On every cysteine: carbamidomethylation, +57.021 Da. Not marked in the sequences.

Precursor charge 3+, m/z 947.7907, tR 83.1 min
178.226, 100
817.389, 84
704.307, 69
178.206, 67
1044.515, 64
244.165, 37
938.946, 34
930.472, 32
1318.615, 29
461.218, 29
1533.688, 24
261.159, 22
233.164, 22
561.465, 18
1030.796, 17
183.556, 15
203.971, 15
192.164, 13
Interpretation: LFTEK[+114.0429]VNNTFSECLNLINEGCPK
Estimated probability: 0.90
Alternatives: none
Chemical formula: C122H193N33O41S2; Precursor mass error: +1.0 ppm; Explained intensity: 52%; Backbone bonds with an ion: 7 of 22; Taxon: Homo sapiens; Order not fixed by the main ion series: L1-F2, T3-L14, N18-E19, G20-C21, P22-K23
Ion assignments: 233.164 = a2 | 244.165 = y2 | 261.159 = b2 | 461.218 = y4 | 704.307 = y6 | 817.389 = y7 | 930.472 = y8 | 1044.515 = y9

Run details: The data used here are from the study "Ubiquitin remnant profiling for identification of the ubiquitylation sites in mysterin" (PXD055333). Species sampled: Homo sapiens. Experimental condition: strain: HEK293T; material: cells; genotype: mysterin RING finger and RZ finger mutant (H4014N/H4509A) overexpression; extract: K-ε-GG ubiquitin remnant peptide enrichment. Proteins were cut into peptides with trypsin. Mass spectrometer: Orbitrap Fusion Lumos. Fragmentation method: HCD.